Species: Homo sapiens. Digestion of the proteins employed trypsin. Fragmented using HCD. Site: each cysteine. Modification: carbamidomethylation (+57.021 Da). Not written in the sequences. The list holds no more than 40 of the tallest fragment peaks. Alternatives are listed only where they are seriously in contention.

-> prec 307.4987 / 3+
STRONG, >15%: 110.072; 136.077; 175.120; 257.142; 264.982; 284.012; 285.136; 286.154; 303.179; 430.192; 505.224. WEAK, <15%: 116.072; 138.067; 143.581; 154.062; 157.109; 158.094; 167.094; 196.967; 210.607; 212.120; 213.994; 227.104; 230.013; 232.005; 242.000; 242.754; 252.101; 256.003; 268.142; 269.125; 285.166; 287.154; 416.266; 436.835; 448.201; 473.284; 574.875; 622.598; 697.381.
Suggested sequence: HFYGIQR
Confidence: 0.99
Also possible: none
Elemental formula: C43H61N13O10
Share of listed intensity explained: 71%
Protein: Mitochondrial inner membrane protease subunit 1 (IMMP1L, Q96LU5)
Residues: 59-65
Taxon: Homo sapiens
Neutral mass: 919.474 Da
Order not fixed by the main ion series: H1-F2
Explained peaks:
110.07  H immonium
136.08  Y immonium
143.58  y2-NH3++
157.11  y1-H2O+
158.09  y1-NH3+
175.12  y1+
257.14  a2+
285.14  b2+
285.17  y2-H2O+
286.15  y2-NH3+
303.18  y2+
416.27  y3+
430.19  b3-H2O+
448.20  b3+
473.28  y4+
505.22  b4+